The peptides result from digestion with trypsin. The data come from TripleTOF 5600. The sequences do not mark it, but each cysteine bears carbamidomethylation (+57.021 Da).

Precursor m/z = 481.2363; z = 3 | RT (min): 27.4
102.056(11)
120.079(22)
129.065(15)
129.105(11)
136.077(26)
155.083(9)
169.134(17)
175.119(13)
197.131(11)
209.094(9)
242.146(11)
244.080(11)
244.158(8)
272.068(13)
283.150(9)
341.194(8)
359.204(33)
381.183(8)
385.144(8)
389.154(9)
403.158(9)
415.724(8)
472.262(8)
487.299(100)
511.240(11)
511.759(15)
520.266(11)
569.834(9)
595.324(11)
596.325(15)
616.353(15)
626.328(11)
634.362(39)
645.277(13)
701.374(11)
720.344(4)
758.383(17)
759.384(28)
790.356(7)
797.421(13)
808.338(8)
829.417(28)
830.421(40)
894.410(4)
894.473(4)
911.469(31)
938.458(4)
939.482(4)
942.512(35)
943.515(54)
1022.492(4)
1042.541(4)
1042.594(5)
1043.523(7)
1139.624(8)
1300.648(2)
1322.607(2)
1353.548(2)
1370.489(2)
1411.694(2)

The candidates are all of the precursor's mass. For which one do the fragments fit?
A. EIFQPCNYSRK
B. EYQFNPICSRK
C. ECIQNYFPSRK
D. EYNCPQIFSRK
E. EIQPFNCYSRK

Option C, ECIQNYFPSRK. b and y ions that find a matching peak: 0 for A, 0 for B, 9 for C, 0 for D and 0 for E.

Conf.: firm
Assignments:
487.30: y4
244.16: y4^2+
634.36: y5
797.42: y6
911.47: y7
520.27: y8^2+
403.16: b3
645.28: b5
808.34: b6
616.35: y5-18
1022.49: y8-17
511.76: y8-17^2+
272.07: b2-18
102.06: a1
341.19: int. PSR
120.08: immonium F
136.08: immonium Y